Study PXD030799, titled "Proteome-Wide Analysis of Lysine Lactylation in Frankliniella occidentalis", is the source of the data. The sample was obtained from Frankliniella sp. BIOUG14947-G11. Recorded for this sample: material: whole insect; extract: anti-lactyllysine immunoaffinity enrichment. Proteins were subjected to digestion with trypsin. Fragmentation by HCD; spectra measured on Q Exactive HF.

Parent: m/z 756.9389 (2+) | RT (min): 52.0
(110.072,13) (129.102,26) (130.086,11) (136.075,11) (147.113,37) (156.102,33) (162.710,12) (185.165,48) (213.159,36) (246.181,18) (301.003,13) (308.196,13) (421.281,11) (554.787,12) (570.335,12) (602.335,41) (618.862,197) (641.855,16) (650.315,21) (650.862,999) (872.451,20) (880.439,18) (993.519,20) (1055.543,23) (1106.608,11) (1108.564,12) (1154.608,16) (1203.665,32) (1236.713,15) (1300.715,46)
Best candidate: IVPPILM[Oxidation]ETGK[Lactyl]VK
Confidence: medium, 80%
Other candidates: none of these - very low, 20%
Observed mass: 1511.863 Da
Ions assigned:
147.113  y1
246.181  y2
880.439  y7
993.519  y8
1106.608  y9
1203.665  y10
602.335  y10^2
1300.715  y11
650.862  y11^2
213.159  b2
129.102  y1-H2O
130.086  y1-NH3
570.335  y10-CH4SO^2
1236.713  y11-CH4SO
618.862  y11-CH4SO^2
641.855  y11-H2O^2
185.165  a2
308.196  internal-PPI
421.281  internal-PPIL